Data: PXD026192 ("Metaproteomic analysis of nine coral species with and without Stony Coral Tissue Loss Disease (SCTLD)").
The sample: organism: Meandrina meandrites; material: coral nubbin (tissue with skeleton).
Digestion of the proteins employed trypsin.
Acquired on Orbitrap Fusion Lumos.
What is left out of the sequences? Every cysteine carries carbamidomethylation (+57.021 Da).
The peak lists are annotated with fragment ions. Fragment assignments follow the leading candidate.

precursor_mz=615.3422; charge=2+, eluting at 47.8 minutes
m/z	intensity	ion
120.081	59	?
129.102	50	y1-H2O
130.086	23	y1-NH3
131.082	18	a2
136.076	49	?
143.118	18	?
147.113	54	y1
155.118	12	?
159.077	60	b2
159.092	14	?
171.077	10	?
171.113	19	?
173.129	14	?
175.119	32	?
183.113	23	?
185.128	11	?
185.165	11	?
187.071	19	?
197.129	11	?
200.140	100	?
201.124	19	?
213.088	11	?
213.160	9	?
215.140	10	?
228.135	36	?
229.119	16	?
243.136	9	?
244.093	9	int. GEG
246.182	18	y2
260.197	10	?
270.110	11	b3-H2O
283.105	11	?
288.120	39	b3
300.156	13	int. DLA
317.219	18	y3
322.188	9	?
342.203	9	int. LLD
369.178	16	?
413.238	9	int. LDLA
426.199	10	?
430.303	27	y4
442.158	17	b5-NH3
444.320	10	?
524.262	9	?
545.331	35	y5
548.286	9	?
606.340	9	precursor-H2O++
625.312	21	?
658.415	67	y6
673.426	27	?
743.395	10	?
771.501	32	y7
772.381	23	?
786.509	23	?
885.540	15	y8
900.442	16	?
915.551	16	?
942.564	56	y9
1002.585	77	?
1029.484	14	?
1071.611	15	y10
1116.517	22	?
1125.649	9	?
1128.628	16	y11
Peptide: TGEGNLLDLAVK
Assignment confidence: very high
Mods: none
Chemical formula: C53H92N14O19
Monoisotopic mass: 1228.6663 Da
Intensity explained: 42%
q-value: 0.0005
Precursor neutral mass: 1228.670 Da